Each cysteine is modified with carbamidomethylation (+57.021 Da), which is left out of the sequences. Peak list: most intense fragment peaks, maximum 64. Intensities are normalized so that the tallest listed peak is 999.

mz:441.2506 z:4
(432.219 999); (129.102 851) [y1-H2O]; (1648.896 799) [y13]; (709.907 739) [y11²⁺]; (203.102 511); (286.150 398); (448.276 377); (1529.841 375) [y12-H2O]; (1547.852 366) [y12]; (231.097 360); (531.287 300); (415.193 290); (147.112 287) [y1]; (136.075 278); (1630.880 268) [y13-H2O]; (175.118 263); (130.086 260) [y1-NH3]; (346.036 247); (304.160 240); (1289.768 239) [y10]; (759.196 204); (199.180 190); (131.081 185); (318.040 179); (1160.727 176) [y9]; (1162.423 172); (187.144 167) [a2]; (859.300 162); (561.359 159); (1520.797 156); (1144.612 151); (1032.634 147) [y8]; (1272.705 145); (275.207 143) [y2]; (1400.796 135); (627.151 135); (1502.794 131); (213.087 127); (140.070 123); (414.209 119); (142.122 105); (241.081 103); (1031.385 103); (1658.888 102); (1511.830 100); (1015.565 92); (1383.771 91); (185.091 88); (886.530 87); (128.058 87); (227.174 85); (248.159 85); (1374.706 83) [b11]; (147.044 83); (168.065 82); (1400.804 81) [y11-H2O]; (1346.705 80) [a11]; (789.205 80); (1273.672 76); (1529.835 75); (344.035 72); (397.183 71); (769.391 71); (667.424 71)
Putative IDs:
1) LTEEEKNRLNFLKK (very high)
Monoisotopic mass: 1760.9785 Da
Error: -2.9 ppm
Matched intensity: 37%
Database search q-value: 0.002
Protein's organism: Bos taurus
Precursor neutral mass: 1760.973 Da
Stretches of unproven order: N7-F11

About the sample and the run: The sample was sourced from Homo sapiens. The protease used was trypsin. Instrument: Q Exactive, HCD.